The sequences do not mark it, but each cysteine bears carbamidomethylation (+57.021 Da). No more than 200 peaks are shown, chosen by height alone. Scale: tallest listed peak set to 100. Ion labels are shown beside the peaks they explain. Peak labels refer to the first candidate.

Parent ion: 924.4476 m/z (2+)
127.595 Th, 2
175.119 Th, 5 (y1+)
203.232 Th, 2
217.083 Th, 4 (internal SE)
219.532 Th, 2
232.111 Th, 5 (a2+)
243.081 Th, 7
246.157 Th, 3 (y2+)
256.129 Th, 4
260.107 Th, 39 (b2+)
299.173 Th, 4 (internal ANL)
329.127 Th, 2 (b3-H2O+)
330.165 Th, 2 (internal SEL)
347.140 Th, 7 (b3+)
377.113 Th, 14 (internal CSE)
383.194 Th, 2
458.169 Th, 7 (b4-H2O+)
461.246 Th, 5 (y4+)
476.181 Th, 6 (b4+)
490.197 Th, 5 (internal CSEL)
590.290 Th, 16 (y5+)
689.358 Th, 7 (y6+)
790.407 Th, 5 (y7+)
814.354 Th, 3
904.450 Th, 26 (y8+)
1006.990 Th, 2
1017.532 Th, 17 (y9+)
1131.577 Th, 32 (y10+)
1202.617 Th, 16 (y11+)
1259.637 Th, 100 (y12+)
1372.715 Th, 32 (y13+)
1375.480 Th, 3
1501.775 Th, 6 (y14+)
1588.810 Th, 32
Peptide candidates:
  VCSELGANLNTVENTAR [near certain, 99%]
Mods: only the fixed ones | Formula: C74H126N24O29S | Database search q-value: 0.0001 | Protein match: Putative threonyl/alanyl tRNA ligase second additional domain protein (NVIE_014190, A0A060HGA1) | Position in protein: 173-189 | Species: Nitrososphaera viennensis | Precursor neutral mass: 1846.881 Da | Stretches of unproven order: V1-C2, N14-T15

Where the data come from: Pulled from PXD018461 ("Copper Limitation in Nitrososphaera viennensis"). Derived from Nitrososphaera viennensis EN76. Conditions of this sample: strain: EN76; material: cells; treatment: copper limitation (TETA chelator); time: 13 days; extract: TRIzol protein extract. enzyme=trypsin. For these measurements the instrument was Q Exactive Plus. The software merged each recognised isotope cluster into one peak at charge 1.